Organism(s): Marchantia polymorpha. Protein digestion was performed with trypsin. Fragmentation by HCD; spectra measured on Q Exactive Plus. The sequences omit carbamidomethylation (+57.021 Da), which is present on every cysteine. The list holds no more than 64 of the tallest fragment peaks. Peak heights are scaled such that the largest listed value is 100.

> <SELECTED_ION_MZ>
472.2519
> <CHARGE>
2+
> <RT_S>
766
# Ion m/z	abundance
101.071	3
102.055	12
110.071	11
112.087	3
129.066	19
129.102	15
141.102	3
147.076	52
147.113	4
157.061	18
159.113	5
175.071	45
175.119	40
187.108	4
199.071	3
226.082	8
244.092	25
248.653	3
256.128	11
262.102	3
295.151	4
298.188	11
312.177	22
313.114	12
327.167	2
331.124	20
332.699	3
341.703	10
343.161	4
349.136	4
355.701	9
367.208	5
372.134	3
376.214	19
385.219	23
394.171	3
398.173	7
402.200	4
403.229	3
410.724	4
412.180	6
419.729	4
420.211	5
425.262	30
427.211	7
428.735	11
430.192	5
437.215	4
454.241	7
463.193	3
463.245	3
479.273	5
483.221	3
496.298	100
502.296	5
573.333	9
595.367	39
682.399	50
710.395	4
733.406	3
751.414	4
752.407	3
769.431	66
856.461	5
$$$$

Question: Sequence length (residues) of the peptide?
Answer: It has 9 residues.

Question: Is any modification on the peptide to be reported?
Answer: None.

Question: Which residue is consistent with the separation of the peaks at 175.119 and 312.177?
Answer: The distance between the peaks is 137.058, which fits the residue mass of histidine (H), 137.059.

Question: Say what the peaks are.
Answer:
- y1, 175.119
- y2, 312.177
- y3, 425.262
- y4, 496.298
- y4^2, 248.653
- y5, 595.367
- y5^2, 298.188
- y6, 682.399
- y6^2, 341.703
- y7, 769.431
- y7^2, 385.219
- y8, 856.461
- y8^2, 428.735
- b2, 175.071
- b3, 262.102
- b4, 349.136
- y2-NH3, 295.151
- y4-NH3, 479.273
- y6-H2O^2, 332.699
- y7-H2O, 751.414
- y7-NH3, 752.407
- y7-H2O^2, 376.214
- y8-H2O^2, 419.729
- b2-H2O, 157.061
- b3-H2O, 244.092
- b4-H2O, 331.124
- b5-H2O, 430.192
- a2, 147.076
- precursor-H2O^2, 463.245
- internal SV-CO, 159.113
- internal SV, 187.108
- imm(H), 110.071
- imm(R-NH3), 112.087

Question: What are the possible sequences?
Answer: SSSSVALHR (confident)

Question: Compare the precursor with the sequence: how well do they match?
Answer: The m/z should be 472.2514 in theory, so the error is +1.0 ppm.